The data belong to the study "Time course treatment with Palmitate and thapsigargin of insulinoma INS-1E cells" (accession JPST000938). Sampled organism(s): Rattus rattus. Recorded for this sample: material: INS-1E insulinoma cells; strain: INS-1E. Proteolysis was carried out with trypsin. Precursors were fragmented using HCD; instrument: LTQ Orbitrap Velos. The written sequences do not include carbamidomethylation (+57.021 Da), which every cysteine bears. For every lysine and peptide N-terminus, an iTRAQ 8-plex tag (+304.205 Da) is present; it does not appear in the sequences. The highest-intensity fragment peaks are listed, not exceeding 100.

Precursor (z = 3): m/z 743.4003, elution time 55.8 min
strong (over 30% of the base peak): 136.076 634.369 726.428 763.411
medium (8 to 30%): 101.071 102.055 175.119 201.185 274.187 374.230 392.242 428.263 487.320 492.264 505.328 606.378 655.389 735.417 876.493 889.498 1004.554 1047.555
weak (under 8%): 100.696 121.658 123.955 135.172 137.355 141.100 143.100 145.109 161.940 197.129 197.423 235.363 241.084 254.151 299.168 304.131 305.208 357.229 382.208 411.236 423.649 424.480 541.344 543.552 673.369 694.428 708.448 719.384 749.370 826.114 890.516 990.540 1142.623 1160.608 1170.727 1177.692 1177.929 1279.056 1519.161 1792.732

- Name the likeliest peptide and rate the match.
  SLEELQIGTYANIAM[Oxidation]VR
Confidence: 99%
Also possible: none

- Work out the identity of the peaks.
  {"763.411": "b4", "136.076": "imm(Y)", "634.369": "b3", "726.428": "y7-CH4SO", "392.242": "b1", "505.328": "b2", "876.493": "b5", "1047.555": "y10-CH4SO", "175.119": "y1", "655.389": "y6-CH4SO", "1004.554": "b6", "428.263": "y4-CH4SO", "102.055": "imm(E)", "492.264": "y4", "606.378": "a3", "889.498": "y8-CH4SO", "735.417": "a4", "101.071": "imm(Q)", "274.187": "y2", "487.320": "b2-H2O", "541.344": "y5-CH4SO", "299.168": "int(QIG)", "890.516": "y8-CH4SO iso1", "990.540": "y9-CH4SO", "719.384": "y6", "357.229": "y3-CH4SO", "305.208": "tag ion"}